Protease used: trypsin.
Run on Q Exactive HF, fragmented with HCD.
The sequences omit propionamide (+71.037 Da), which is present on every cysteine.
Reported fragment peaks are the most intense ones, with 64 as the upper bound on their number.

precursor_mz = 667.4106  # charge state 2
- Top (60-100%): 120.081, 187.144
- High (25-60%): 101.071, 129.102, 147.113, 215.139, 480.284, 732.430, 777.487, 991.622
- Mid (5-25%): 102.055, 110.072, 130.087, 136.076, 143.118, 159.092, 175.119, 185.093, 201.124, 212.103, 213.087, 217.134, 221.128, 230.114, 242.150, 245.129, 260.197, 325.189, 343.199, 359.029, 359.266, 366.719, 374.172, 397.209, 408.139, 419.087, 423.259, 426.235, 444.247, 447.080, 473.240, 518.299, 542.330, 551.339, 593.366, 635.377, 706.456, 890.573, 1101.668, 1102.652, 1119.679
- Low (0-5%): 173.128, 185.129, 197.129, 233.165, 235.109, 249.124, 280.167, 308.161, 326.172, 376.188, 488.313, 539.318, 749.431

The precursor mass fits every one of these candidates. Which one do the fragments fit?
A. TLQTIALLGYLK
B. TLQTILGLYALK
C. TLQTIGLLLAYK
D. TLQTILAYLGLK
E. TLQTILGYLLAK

Answer: A
Matched b and y ions: 13 for A, 9 for B, 8 for C, 10 for D and 8 for E.

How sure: 99%
Annotated peaks: 101.071: imm(Q), 129.102: y1-H2O, 130.087: y1-NH3, 136.076: imm(Y), 147.113: y1, 185.129: int(IA), 187.144: a2, 197.129: b2-H2O, 212.103: int(QT-H2O), 215.139: b2, 230.114: int(QT), 242.150: int(LQ), 260.197: y2, 325.189: b3-H2O, 326.172: b3-NH3, 343.199: b3, 423.259: y3, 426.235: b4-H2O, 444.247: b4, 480.284: y4, 539.318: b5-H2O, 551.339: y10-H2O(2+), 593.366: y5, 706.456: y6, 777.487: y7, 890.573: y8, 991.622: y9, 1101.668: y10-H2O, 1102.652: y10-NH3, 1119.679: y10